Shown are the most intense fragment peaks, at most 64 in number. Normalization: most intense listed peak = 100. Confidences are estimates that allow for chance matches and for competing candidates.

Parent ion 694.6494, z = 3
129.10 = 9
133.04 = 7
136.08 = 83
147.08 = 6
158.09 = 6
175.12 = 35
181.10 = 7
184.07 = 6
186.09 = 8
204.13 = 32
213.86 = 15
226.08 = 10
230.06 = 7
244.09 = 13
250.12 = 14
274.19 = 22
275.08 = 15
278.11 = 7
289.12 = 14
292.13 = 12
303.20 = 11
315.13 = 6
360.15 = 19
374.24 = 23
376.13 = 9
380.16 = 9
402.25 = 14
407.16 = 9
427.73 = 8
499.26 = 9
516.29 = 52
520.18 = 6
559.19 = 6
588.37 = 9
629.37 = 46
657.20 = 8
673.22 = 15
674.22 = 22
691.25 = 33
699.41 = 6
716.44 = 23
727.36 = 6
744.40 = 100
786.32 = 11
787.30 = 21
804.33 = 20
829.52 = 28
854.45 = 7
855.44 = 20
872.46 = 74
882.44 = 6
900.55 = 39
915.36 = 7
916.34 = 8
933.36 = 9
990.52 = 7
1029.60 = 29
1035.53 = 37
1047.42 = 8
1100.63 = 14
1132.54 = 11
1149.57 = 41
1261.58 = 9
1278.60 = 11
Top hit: C(cam)NTGSGNIENYQDINQVR
Certainty: 0.99
Elemental formula: C83H132N28O33S
Theoretical neutral mass: 2080.9232 Da
Error: +1.5 ppm
Bond coverage: 14 of 17
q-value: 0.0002
Organism: Danio rerio
Stretches of unproven order: C1-N2, G4-S5, G6-N7
Ion assignments:
744.40: y6
136.08: imm Y
872.46: y7
516.29: y4
629.37: y5
1149.57: y9
1035.53: y8
175.12: y1
691.25: b7
274.19: y2
674.22: b7-NH3
787.30: b8-NH3
804.33: b8
855.44: y7-NH3
275.08: b2
402.25: y3
250.12: internal-NY-CO
244.09: internal-EN
292.13: internal-YQ
1132.54: y9-NH3
1278.60: y10
786.32: b8-H2O
226.08: internal-EN-H2O
499.26: y4-NH3
407.16: internal-ENY
933.36: b9
1261.58: y10-NH3
376.13: b3
1047.42: b10
427.73: y7-H2O^2
916.34: b9-NH3
133.04: a1
915.36: b9-H2O
854.45: y7-H2O
278.11: internal-NY
158.09: y1-NH3
727.36: y6-NH3
520.18: b5
559.19: b6-H2O
Likely interfering peptide: SSNAEAIQTIAVGK [z=2] - y2 204.13, b3 289.12, y3 303.20, b4 360.15, y4 374.24, y6 588.37, y7 716.44, y8 829.52, y9 900.55, y10 1029.60, y11 1100.63

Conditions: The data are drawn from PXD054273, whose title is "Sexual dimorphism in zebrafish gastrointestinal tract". organism=Danio rerio. Sample conditions: material: gastrointestinal tract. Cleaved with trypsin. Run on Q Exactive HF, fragmented with HCD.